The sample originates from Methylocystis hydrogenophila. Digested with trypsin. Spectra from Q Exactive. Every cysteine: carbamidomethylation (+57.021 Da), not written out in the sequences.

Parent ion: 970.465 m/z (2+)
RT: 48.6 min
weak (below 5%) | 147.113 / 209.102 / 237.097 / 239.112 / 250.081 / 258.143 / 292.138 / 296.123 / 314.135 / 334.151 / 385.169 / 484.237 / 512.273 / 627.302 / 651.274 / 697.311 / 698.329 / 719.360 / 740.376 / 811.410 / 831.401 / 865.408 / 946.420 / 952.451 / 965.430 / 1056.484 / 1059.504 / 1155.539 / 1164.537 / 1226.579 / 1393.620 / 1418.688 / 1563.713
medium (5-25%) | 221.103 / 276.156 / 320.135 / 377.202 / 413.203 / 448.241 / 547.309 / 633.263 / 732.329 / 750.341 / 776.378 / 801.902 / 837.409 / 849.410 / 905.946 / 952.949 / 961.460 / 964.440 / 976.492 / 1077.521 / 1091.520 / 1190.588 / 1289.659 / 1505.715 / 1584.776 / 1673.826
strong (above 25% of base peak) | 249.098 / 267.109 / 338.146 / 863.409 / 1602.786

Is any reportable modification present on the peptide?
No, none.

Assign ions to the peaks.
147.113	y1+
276.156	y2+
377.202	y3+
448.241	y4+
547.309	y5+
719.360	y7+
776.378	y8+
863.409	y9+
976.492	y10+
1091.520	y11+
1190.588	y12+
1289.659	y13+
1418.688	y14+
1602.786	y16+
801.902	y16++
1673.826	y17+
837.409	y17++
905.946	y18++
267.109	b2+
338.146	b3+
651.274	b6+
750.341	b7+
849.410	b8+
964.440	b9+
1077.521	b10+
1393.620	b14+
697.311	b14++
258.143	y2-H2O+
1584.776	y16-H2O+
249.098	b2-H2O+
320.135	b3-H2O+
633.263	b6-H2O+
732.329	b7-H2O+
831.401	b8-H2O+
946.420	b9-H2O+
1059.504	b10-H2O+
239.112	a2+
961.460	prec-H2O++
209.102	int. HA
296.123	int. PSE-H2O
314.135	int. PSE
385.169	int. APSE
413.203	int. PSEV
512.273	int. PSEVV
627.302	int. PSEVVD

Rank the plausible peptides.
EHAPSEVVDISGGDVATEK
Assignment confidence: 0.99
Competing matches: none close

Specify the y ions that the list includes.
y1, y2, y3, y4, y5, y7, y8, y9, y10, y11, y12, y13, y14, y16, y17 and y18.

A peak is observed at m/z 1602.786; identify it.
m/z 1602.786, ion y16+, the last 16 residues (PSEVVDISGGDVATEK), charge 1+.